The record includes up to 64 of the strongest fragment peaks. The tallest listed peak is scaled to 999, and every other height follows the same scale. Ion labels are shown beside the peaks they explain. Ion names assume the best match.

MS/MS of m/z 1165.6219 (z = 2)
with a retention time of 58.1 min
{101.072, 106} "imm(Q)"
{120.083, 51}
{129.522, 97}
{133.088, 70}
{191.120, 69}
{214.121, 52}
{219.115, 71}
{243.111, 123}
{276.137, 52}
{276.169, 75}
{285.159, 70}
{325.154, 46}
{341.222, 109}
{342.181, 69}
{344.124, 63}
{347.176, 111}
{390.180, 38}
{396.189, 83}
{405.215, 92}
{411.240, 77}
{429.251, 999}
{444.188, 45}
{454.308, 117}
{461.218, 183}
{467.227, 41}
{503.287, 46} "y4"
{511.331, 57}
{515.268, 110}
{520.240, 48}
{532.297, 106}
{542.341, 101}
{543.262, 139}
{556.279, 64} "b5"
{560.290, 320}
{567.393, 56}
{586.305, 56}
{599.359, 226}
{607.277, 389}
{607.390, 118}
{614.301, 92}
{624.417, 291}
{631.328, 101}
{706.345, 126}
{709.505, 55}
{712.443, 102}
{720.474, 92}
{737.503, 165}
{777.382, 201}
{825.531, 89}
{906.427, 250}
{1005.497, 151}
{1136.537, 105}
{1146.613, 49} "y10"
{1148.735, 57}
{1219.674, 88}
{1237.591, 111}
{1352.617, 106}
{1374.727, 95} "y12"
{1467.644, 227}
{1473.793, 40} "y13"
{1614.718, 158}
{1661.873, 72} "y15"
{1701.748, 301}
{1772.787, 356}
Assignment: LVNNDISTVDLTQATLENIEK
Match probability: 90%
Modified residues: none | Chemical formula: C99H168N26O38 | Theoretical neutral mass: 2329.2013 Da | Precursor error: +12.0 ppm | Share of listed intensity explained: 6% | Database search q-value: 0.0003 | From protein: Glutamyl-tRNA(Gln) amidotransferase subunit A (gatA, A0ABM9VA41) | Residues: 17-37 | Species: Leuconostoc gasicomitatum | Measured neutral mass: 2329.229 Da
Likely co-fragmented peptide: AFQNVASFDDTMVEAVSDETR (2+, m/z 1166.54): b2 = 219.115; y2 = 276.169; b3 = 347.176; y3 = 405.215; b4 = 461.218; y4 = 520.240; b5 = 560.290; y5 = 607.277; b6 = 631.328; y6 = 706.345; y7 = 777.382; y8 = 906.427; y9 = 1005.497; y10 = 1136.537; y11 = 1237.591; y12 = 1352.617; y13 = 1467.644; y14 = 1614.718; y15 = 1701.748; y16 = 1772.787

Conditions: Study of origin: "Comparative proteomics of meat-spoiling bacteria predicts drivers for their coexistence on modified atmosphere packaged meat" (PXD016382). The sample: material: bacterial cells; medium: meat simulation medium; time: exponential growth phase. Proteins were subjected to digestion with trypsin. The spectra come from Q Exactive HF-X, and fragmentation was by HCD.